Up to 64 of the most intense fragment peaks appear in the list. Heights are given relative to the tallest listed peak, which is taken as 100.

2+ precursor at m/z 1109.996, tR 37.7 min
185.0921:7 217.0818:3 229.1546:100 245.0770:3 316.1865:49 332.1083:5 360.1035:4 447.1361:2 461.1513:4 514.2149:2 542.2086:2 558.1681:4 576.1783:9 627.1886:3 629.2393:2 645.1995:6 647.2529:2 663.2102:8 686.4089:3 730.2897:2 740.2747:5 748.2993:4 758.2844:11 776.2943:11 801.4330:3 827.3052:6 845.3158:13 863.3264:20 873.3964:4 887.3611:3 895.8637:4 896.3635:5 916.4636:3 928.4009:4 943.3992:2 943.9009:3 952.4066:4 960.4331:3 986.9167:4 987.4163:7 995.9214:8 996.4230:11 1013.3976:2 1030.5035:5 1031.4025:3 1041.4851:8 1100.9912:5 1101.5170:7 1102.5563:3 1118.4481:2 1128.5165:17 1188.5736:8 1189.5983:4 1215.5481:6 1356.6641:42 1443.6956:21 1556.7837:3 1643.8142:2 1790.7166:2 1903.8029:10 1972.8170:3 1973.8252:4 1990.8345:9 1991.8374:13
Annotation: 229.1546 [y2 +PL], 316.1865 [y3 +S], 686.4089 [y6 +KEI], 801.4330 [y7 +D], 916.4636 [y8 +D], 1030.5035 [y9 +N], 1188.5736 [y11 +SA], 1356.6641 [y13 +PA], 1443.6956 [y14 +S], 1556.7837 [y15 +L], 1643.8142 [y16 +S], 217.0818 [b2 +SE], 332.1083 [b3 +D], 461.1513 [b4 +E], 576.1783 [b5 +D], 663.2102 [b6 +S], 776.2943 [b7 +L], 863.3264 [b8 +S], 1118.4481 [b11 +PAS], 1790.7166 [b17], 895.8637 [b17²⁺], 1903.8029 [b18 +I], 952.4066 [b18²⁺], 1990.8345 [b19 +S], 995.9214 [b19²⁺], 558.1681 [b5-H2O], 645.1995 [b6-H2O], 758.2844 [b7-H2O], 845.3158 [b8-H2O], 1013.3976 [b10-H2O], 943.3992 [b18-H2O²⁺], 943.9009 [b18-NH3²⁺], 1972.8170 [b19-H2O], 1973.8252 [b19-NH3], 986.9167 [b19-H2O²⁺], 987.4163 [b19-NH3²⁺], 748.2993 [a7], 1100.9912 [precursor-H2O²⁺], 185.0921 [internal-SP], 245.0770 [internal-ED], 360.1035 [internal-DED], 447.1361 [internal-DEDS], 896.3635 [b17²⁺+i], 996.4230 [b19²⁺+i], 1991.8374 [b19+i]
Top hit: SEDEDSLSPASANDDKEISPL (99%)
Chemical formula: C90H143N23O42; Explained intensity: 84%; Bonds covered: 16 of 20; Stretches of unproven order: S1-E2, P9-A10, K16-E17, P20-L21

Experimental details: The sample: run type: standard. Fragmentation type: HCD. The peptides are synthetic standards.